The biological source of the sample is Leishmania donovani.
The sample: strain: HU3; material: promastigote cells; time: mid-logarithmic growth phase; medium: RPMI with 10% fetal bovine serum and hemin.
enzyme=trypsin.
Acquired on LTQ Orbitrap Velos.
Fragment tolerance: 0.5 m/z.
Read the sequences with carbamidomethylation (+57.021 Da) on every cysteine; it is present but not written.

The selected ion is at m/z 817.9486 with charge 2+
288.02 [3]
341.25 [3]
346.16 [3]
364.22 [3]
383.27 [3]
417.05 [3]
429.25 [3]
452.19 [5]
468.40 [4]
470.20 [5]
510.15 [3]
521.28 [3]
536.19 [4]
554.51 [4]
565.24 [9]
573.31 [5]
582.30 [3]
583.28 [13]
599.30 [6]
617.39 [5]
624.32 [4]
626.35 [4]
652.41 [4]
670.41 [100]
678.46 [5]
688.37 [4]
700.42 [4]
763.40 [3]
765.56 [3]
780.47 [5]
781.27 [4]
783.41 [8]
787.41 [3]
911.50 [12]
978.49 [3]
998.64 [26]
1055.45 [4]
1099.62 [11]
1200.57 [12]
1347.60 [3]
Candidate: ASEFTTSLKPTSPIR
Certainty: firm, 99%
Alternatives: nothing close
Modified residues: none
Molecular formula: C72H119N19O24
Calculated mass: 1633.8675 Da
Mass error: +9.2 ppm
Measured neutral mass: 1633.883 Da
Residues whose order the peaks leave open: A1-E3, L8-K9, S12-R15
Peak identities: y6 (670.41), y9 (998.64), y11 (1200.57), y8 (911.50), y10 (1099.62), y5 (573.31), y7-H2O (780.47), y6-H2O (652.41), b5 (536.19), b3 (288.02), b11++ (582.30), b4-H2O (417.05)